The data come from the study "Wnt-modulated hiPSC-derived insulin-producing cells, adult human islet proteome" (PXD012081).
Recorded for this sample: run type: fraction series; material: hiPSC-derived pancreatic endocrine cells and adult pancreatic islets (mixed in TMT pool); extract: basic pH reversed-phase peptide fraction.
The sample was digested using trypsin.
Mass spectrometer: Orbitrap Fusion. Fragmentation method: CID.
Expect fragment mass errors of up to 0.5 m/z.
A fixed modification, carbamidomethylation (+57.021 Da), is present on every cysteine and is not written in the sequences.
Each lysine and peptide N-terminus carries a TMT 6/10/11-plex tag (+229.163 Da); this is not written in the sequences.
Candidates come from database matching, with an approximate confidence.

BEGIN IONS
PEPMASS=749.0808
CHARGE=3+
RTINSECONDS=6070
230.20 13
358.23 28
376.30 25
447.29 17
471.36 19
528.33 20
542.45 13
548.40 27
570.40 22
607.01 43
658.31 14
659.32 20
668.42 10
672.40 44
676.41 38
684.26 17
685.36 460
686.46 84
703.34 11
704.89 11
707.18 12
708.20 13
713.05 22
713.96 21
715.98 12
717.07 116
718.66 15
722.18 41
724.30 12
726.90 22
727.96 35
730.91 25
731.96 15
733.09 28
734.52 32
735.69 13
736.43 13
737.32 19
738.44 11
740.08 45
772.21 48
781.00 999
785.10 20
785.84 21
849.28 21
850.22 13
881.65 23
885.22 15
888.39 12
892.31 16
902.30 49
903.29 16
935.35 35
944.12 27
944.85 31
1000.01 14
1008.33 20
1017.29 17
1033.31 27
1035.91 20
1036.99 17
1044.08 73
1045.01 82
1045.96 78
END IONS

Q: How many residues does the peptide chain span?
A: A total of 15 residues.

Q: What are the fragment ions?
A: y1 = 376.30 | y3 = 548.40 | b3 = 570.40 | b8++ = 607.01 | b9++ = 672.40 | y4 = 676.41 | b4 = 685.36 | b4 M+1 = 686.46 | y11++ = 781.00

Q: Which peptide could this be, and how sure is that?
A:
- QLVDIREEMPEQTAK (confident, 99%)

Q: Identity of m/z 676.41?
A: The peak at m/z 676.41 is y4: the last 4 residues (QTAK), charge 1+.

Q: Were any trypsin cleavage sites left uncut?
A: Yes; the enzyme missed 1, after R6.

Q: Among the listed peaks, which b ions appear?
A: b3, b4, b8 and b9.

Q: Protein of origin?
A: Intraflagellar transport protein 81 homolog (IFT81, Q8WYA0), residues 49 to 63.